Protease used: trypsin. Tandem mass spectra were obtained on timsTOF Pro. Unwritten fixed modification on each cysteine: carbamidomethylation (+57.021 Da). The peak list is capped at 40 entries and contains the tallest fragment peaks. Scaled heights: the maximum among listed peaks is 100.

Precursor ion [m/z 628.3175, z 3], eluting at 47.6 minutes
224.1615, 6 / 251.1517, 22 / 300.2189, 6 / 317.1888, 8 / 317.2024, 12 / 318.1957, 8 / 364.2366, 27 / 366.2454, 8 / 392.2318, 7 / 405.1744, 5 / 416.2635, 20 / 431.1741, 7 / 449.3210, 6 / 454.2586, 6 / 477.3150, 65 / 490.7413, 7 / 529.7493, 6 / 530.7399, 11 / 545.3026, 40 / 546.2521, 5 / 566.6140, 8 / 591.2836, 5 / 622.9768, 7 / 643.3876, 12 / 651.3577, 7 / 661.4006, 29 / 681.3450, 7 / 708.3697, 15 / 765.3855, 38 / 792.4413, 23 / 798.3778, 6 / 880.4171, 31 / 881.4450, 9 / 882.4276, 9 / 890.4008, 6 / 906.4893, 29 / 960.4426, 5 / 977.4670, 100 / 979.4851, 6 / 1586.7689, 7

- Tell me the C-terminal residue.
  Arginine [R].

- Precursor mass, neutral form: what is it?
  Computed: 1881.931 Da. Method: (m/z − 1.00728) × 3.

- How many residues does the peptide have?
  Length: 17 residues.

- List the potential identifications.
  IHILPSMNPDGYEVAAR [0.99]

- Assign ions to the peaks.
  251.1517 (b2), 317.1888 (y3), 364.2366 (b3), 416.2635 (y4), 449.3210 (a4), 477.3150 (b4), 545.3026 (y5), 546.2521 (y10++), 643.3876 (b6-H2O), 661.4006 (b6), 708.3697 (y6), 765.3855 (y7), 792.4413 (b7), 880.4171 (y8), 906.4893 (b8), 960.4426 (y9-NH3), 977.4670 (y9)

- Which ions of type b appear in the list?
  b2, b3, b4, b6, b7 and b8.

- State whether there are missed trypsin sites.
  Missed cleavages: none.

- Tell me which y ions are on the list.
  y3, y4, y5, y6, y7, y8, y9 and y10.